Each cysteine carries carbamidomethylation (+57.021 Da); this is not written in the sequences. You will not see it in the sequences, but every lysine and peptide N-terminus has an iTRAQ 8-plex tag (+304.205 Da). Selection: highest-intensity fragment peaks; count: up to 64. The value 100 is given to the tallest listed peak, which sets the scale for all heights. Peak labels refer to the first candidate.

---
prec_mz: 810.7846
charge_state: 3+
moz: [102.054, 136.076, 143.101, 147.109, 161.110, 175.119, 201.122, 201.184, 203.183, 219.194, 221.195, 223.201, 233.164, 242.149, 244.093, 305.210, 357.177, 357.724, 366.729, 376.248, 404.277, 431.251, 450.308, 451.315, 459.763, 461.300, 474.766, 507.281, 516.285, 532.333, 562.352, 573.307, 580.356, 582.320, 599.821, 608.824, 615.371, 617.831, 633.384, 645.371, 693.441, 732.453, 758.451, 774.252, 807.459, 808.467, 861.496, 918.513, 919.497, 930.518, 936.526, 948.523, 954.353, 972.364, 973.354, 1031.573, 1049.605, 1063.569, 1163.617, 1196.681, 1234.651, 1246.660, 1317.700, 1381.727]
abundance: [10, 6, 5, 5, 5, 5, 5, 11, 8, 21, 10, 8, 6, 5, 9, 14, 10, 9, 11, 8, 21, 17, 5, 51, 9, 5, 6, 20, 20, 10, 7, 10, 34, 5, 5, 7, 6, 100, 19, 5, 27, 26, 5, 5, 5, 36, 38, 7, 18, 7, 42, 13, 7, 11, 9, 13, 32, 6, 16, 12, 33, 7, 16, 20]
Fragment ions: 451.315 y1, 580.356 y2, 693.441 y3, 808.467 y4, 936.526 y5, 1049.605 y6, 1196.681 y7, 404.277 b1, 461.300 b2, 532.333 b3, 633.384 b4, 732.453 b5, 861.496 b6, 948.523 b7, 1163.617 b9, 1234.651 b10, 1381.727 b11, 562.352 y2-H2O, 918.513 y5-H2O, 919.497 y5-NH3, 459.763 y5-H2O++, 615.371 b4-H2O, 930.518 b7-H2O, 1031.573 b8-H2O, 201.122 internal TV, 242.149 internal IQ, 244.093 internal QD, 357.177 internal IQD, 102.054 Imm-E, 305.210 whole tag
Rank 1: VGATVESTNAFIQDLEK
Match confidence: very high
Modified residues: only the fixed ones; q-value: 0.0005; Protein's organism: Phaeodactylum tricornutum

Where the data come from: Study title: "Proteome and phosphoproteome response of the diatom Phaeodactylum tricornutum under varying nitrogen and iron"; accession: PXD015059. Sample origin: Phaeodactylum tricornutum. Sample details: material: cells. Digest: trypsin. The spectra were recorded on LTQ Orbitrap Velos.